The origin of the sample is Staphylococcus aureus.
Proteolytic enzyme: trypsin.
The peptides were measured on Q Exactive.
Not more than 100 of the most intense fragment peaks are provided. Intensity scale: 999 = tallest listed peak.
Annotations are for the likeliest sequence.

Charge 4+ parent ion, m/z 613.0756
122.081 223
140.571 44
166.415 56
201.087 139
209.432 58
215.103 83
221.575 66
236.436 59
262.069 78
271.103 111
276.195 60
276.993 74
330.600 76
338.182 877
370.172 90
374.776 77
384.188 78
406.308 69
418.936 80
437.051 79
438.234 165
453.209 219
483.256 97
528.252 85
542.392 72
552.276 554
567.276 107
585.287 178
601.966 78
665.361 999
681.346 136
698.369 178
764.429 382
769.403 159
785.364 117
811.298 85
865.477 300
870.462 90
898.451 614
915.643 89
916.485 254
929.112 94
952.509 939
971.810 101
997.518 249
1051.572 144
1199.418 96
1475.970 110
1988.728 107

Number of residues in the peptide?
Peptide length = 22 residues.

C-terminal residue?
Residue: arginine (R).

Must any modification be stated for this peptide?
No, there is none to report.

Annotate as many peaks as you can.
338.182 y2 +YR, 453.209 y3 +D, 552.276 y4 +V, 665.361 y5 +I, 764.429 y6 +V, 865.477 y7 +T, 952.509 y8 +S, 1051.572 y9 +V, 585.287 b5, 698.369 b6 +I, 769.403 b7 +A, 898.451 b8 +E, 997.518 b9 +V, 438.234 b4-H2O, 567.276 b5-H2O, 681.346 b6-NH3, 201.087 internal AE, 215.103 internal VD

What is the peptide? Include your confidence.
QLVDEIAEVLSNSVSTVIVDYR (confident)